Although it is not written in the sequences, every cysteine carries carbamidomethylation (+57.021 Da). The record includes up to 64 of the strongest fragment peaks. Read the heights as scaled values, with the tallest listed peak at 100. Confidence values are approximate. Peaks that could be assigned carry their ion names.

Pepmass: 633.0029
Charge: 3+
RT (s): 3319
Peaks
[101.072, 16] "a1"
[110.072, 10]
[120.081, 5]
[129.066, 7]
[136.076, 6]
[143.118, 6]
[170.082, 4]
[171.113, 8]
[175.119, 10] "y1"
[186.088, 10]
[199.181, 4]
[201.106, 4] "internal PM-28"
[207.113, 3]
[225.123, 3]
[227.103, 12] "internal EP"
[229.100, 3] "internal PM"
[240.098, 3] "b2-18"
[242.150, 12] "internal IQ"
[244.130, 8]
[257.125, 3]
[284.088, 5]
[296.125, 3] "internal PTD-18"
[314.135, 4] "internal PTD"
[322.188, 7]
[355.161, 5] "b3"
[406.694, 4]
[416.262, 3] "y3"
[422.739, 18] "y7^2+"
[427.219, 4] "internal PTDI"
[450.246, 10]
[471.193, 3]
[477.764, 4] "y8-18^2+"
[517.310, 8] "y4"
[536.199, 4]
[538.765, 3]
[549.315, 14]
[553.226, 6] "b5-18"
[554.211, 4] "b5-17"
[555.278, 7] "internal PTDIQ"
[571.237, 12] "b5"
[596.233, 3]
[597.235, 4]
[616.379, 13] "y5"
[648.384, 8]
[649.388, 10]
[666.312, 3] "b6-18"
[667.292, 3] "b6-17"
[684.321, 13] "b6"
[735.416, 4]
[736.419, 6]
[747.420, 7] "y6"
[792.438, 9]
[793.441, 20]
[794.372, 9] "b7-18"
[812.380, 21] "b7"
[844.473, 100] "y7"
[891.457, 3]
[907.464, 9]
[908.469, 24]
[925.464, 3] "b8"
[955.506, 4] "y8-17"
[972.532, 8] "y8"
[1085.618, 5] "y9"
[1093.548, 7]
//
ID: QEPTDIQLQPMVTQLR
Estimated confidence: very high, 99%
Close rivals: none close
PTMs: none
Precursor mass error: +4.9 ppm
From protein: Zinc finger and SCAN domain-containing protein 31 (ZSCAN31, Q96LW9)
Residues: 150-165
Protein's organism: Homo sapiens

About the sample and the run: This one is from Homo sapiens. Experimental condition: strain: U2OS; material: cells; method: Q Exactive HF; fraction: F4. For digestion, trypsin was used. Precursors were fragmented using HCD.